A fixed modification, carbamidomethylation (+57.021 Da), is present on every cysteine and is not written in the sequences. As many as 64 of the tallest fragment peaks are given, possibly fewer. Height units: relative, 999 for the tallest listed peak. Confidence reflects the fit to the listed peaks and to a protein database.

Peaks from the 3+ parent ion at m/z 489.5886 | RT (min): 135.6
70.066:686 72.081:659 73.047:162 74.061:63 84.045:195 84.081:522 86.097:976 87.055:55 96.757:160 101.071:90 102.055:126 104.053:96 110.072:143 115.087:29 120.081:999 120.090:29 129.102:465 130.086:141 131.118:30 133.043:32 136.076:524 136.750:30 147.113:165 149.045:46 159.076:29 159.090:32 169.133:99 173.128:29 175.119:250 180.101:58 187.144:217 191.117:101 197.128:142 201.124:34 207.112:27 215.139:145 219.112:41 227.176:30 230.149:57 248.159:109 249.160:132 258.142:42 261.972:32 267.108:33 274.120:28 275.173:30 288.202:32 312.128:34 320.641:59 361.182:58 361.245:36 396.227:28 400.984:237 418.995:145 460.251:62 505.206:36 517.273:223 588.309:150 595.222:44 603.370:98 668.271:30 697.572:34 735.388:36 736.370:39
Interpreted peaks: y1 +K 147.113; y1++ 74.061; y2 +T 248.159; y3 +I 361.245; y5 +EI 603.370; b2 +TK 230.149; b4 +CD 505.206; b5 +Y 668.271; y1-H2O 129.102; y1-NH3 130.086; imm(P) 70.066; imm(V) 72.081; imm(E-H2O) 84.045; imm(K-NH3) 84.081; imm(L/I) 86.097; imm(E) 102.055; imm(C(cam)) 133.043; imm(Y) 136.076
Putative IDs:
1. TKCDYPVEIITK, 98%
Elemental formula: C65H107N15O21S
Mass error: -3.2 ppm
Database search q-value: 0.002
Neutral mass: 1465.744 Da
Order not shown by the fragments: T1-K2, C3-D4, P6-V7, E8-I9

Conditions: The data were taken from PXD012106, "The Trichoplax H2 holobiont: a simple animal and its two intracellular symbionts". This sample is of Trichoplax sp. H2 origin. Recorded for this sample: material: whole animals. Proteolysis was carried out with trypsin. Acquired on Q Exactive with HCD.